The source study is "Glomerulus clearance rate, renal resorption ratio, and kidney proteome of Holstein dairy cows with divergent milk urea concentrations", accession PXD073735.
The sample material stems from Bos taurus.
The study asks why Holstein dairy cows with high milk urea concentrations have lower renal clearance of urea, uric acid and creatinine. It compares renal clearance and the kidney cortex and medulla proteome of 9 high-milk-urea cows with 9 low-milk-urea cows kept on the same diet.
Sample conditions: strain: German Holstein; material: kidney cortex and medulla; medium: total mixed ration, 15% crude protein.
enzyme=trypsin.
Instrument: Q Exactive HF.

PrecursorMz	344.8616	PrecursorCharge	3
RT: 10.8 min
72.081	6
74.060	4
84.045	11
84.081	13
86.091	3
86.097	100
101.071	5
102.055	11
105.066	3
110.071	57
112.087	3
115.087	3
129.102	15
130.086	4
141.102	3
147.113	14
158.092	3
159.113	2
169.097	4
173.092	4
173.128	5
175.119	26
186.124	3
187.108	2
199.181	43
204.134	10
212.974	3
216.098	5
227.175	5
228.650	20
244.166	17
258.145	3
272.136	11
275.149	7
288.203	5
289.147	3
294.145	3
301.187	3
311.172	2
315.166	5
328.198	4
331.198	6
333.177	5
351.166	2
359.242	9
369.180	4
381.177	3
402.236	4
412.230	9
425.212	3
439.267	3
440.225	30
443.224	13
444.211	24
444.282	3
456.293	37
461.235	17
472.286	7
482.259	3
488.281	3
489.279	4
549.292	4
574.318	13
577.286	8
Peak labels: imm L/I at 86.097; imm H at 110.071; y4 at 456.293; b4 at 440.225; y1 at 175.119; y4^2 at 228.650; b2 at 272.136; y3 at 359.242; a4 at 412.230; b5 at 577.286; y2 at 288.203; a5 at 549.292; int PA at 169.097; b5^2 at 289.147; int PA-CO at 141.102; y1-NH3 at 158.092; y4-NH3 at 439.267; imm R-NH3 at 112.087
Proposed peptide: RDPAHPALR, 99%
Formula: C44H73N17O12 | Calculated mass: 1031.5625 Da | Precursor mass error: +0.5 ppm | Intensity explained: 50% | Backbone bonds with an ion: 6 of 8 | Source protein: Single Ig and TIR domain containing (SIGIRR, A0A3Q1LRV5) | Residues: 359-367 | Neutral mass: 1031.563 Da